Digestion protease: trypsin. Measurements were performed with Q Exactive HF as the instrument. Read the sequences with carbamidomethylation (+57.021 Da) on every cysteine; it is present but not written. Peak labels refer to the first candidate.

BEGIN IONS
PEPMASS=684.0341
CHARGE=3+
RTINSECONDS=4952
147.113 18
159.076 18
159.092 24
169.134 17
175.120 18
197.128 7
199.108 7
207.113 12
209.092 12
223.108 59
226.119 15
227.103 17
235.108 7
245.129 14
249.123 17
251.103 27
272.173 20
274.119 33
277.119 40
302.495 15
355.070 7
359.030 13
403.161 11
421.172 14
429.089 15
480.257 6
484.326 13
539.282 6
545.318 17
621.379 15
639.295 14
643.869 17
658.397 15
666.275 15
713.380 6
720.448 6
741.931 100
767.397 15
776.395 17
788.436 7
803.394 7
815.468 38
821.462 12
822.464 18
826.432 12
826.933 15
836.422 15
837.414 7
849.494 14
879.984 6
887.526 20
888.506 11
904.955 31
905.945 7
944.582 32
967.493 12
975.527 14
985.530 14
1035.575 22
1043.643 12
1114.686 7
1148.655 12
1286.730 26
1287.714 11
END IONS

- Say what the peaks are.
  147.113: y1 +K
944.582: y8
1043.643: y9 +V
1114.686: y10 +A
1286.730: y12 +GD
643.869: y12^2
741.931: y14^2 +PV
815.468: y15^2 +F
879.984: y16^2 +E
421.172: b4
767.397: b15^2
274.119: b3-H2O
403.161: b4-H2O
539.282: int PVGDAV

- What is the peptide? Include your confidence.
  GSFEFPVGDAVSKVLQIEK
ID confidence: 99%

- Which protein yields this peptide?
  Complement C4-A (C4A, P0C0L4), residues 917 to 935; the same sequence is also encoded elsewhere (other genes: 1).